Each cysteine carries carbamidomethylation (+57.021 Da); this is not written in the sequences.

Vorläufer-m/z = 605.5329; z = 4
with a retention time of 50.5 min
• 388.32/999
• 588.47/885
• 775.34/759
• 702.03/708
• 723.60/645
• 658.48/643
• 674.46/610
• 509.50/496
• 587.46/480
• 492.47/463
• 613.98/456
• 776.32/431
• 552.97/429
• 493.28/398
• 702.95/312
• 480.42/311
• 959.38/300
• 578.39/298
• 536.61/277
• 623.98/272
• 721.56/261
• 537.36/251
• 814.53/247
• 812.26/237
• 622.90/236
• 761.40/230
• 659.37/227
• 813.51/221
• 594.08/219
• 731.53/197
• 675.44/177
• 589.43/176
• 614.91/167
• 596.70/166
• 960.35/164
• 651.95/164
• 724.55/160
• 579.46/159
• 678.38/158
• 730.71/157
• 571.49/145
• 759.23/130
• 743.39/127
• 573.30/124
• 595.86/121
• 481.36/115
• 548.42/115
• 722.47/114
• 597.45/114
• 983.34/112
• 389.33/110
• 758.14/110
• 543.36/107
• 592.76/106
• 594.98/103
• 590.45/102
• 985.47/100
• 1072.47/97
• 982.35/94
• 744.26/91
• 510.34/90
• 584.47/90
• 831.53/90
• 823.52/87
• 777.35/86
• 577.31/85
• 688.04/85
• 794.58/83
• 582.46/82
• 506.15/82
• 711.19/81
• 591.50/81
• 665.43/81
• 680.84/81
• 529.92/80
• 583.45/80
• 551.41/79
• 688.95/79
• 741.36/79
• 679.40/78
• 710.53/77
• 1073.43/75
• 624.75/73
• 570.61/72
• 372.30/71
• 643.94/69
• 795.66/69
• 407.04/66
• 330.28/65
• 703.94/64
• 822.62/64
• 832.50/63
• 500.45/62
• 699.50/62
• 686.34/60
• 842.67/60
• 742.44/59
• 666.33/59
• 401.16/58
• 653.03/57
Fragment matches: 678.38: y5 | 775.34: y6 +P | 388.32: y6(2+) | 509.50: y9(2+) +GGQ | 552.97: y10(2+) +S | 588.47: y11(2+) +A | 623.98: y12(2+) +A | 674.46: y13(2+) +T | 741.36: b6 | 812.26: b7 +A | 959.38: b8 +F | 480.42: b8(2+) | 1072.47: b9 +I | 587.46: b10(2+) +T | 622.90: b11(2+) +A | 658.48: b12(2+) +A | 702.03: b13(2+) +S | 730.71: b14(2+) or y14(2+) | 679.40: y5 13C | 776.32: y6 13C | 1073.43: b9 13C
Match: (+42.01)-MNHTSQAFITAASGGQPPNYER
Probability correct: 99%
Also possible: none found
Molecular formula: C103H155N31O35S
Bond coverage: 10 of 21
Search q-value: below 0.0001
Source protein: Interferon-induced transmembrane protein 3 (Ifitm3, Q9CQW9)
Species: Mus musculus
Observed mass: 2418.102 Da
Order not fixed by the main ion series: M1-Q6, G14-Q16, P18-R22

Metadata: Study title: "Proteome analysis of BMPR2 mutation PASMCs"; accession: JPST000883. The sample was sourced from Mus musculus. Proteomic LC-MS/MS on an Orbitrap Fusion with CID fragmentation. Sample details: material: pulmonary artery smooth muscle cells; treatment: hypoxia. Proteins were subjected to digestion with trypsin. Spectra were acquired on Orbitrap Fusion ETD. MS2 resolution: low (0.5 m/z tolerance).